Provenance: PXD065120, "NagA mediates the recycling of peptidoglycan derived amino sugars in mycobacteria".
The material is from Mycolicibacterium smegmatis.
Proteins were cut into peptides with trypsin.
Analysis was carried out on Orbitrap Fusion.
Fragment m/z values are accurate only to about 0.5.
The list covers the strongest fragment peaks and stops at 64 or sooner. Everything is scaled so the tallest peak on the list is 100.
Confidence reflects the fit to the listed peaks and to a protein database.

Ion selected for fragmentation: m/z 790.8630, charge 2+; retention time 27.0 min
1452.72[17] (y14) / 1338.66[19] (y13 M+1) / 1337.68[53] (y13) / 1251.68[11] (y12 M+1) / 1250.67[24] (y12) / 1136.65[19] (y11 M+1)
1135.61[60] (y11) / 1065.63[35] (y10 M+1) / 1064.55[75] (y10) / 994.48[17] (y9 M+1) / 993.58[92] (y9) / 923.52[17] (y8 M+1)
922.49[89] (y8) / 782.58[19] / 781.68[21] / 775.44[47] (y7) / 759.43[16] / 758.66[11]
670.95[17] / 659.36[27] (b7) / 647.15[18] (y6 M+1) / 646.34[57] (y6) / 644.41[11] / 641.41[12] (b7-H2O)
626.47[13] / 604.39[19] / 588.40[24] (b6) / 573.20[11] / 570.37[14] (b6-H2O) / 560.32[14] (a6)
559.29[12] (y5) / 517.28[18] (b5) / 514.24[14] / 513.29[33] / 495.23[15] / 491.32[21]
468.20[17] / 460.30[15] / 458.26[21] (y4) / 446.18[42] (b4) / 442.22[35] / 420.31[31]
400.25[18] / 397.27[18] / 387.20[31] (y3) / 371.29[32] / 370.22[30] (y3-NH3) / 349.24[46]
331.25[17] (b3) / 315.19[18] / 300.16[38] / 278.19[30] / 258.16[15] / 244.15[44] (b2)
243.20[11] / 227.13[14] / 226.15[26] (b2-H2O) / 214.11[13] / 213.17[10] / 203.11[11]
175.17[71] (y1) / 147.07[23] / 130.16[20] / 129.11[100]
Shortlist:
#1 KDSDAAAFESTAPDR	99%
Calculated monoisotopic mass: 1579.7114 Da; Mass error: +0.0 ppm; Explained intensity: 59%; Bond coverage: 13 of 14; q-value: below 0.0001; Order not shown by the fragments: P13-D14